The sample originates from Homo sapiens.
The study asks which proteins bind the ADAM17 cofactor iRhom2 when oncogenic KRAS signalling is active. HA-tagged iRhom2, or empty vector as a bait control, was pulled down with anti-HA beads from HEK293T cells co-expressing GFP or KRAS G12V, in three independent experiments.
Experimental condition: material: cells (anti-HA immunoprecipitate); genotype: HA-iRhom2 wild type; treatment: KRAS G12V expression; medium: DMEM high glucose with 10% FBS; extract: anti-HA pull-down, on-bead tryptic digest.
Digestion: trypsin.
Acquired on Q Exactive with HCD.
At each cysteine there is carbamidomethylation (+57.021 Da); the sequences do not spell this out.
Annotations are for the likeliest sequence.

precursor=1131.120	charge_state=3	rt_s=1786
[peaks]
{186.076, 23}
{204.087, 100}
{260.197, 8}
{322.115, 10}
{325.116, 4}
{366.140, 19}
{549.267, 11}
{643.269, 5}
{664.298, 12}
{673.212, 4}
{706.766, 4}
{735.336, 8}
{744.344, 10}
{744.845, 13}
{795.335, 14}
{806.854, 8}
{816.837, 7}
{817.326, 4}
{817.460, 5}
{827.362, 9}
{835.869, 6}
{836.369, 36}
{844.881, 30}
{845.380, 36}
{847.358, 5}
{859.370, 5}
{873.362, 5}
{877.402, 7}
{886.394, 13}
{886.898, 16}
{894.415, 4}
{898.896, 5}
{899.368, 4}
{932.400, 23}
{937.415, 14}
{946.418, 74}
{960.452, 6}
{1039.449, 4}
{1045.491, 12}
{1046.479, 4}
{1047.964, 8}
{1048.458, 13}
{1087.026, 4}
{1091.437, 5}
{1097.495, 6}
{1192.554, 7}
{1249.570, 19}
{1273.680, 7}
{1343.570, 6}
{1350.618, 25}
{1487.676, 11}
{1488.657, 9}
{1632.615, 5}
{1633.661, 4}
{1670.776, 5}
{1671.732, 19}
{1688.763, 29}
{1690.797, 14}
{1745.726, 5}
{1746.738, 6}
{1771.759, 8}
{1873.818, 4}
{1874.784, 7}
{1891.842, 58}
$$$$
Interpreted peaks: 260.20 y2 +IK, 549.27 y4 +CE, 664.30 y5 +D, 795.34 y6 +M, 932.40 y7 +H, 1045.49 y8 +L, 1192.55 y9 +F, 1249.57 y10 +G, 1350.62 y11 +T, 1487.68 y12 +H, 744.34 y12 2+, 894.42 b8, 735.34 y12-H2O 2+, 322.12 b3-NH3, 877.40 b8-NH3, 706.77 b12-NH3 2+, 186.08 oxonium HexNAc-H2O, 204.09 oxonium HexNAc, 366.14 oxonium HexHexNAc, 844.88 Y0 2+, 946.42 Y1 2+, 1047.96 Y2 2+, 1688.76 Y0, 1891.84 Y1, 744.85 y12 2+ 13C, 845.38 Y0 2+ 13C, 1048.46 Y2 2+ 13C
Best candidate: SN[Glycan:HexNAc2Hex8]HTGFLHMDCEIK (confidence 0.90)
PTMs: an N-glycan of composition HexNAc2Hex8 on N2; Molecular formula: C135H215N23O73S2; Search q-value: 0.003; Protein: Inactive rhomboid protein 2 (RHBDF2, Q6PJF5); Location: 583-596; Species: Homo sapiens